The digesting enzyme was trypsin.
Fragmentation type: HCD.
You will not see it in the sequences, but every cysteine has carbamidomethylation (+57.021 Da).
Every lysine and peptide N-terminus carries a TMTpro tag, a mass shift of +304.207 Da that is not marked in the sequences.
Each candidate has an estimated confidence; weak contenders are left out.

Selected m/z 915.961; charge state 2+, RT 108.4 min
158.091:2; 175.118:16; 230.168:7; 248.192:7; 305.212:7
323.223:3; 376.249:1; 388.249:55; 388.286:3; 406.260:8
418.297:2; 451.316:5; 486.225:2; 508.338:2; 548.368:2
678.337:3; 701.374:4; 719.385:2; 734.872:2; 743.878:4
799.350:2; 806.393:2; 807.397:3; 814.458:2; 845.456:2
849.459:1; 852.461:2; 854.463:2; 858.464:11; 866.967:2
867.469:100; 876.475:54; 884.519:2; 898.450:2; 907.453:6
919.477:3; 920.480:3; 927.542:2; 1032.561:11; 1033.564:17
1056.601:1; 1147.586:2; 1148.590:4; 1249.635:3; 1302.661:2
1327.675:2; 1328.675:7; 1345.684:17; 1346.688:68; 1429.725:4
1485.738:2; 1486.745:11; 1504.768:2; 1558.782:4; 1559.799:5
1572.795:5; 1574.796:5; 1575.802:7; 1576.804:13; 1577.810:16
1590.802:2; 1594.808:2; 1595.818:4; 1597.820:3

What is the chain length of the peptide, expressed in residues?
It has 13 residues.

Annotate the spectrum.
y1	175.118
y6	678.337
y7	806.393
y8	919.477
y9	1032.561
y10	1147.586
y12	1345.684
b1	486.225
b4	799.350
y1-NH3	158.091
y12-H2O	1327.675
b4-H3PO4	701.374
b5-H3PO4	814.458
b6-H3PO4	927.542
precursor-H3PO4^2	866.967
intact tag	305.212
y8 isotope	920.480

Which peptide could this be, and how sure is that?
T[Phospho]PTDLLQSSTLDR (prob. 99%)